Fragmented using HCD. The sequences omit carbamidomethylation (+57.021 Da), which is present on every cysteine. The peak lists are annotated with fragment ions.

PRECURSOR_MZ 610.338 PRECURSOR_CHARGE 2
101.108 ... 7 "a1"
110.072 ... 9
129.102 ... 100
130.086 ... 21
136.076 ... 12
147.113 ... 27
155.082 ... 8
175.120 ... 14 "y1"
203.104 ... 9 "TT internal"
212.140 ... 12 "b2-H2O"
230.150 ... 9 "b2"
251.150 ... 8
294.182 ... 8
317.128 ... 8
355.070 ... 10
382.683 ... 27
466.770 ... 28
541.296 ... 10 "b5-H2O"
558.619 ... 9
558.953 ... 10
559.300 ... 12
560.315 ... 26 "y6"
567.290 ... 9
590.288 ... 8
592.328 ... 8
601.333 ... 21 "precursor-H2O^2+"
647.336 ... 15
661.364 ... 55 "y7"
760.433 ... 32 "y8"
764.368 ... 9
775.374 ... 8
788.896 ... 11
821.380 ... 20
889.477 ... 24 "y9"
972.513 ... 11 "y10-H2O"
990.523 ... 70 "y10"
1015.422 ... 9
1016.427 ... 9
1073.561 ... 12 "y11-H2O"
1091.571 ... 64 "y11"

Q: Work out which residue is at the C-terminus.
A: Arginine (R).

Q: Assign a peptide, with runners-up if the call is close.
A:
#1 KTTEVTGTGLGR [0.99]

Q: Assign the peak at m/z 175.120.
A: The annotation at m/z 175.120 is y1, which stands for the last residue (R), charge 1+.

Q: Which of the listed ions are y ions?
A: y1, y6, y7, y8, y9, y10 and y11.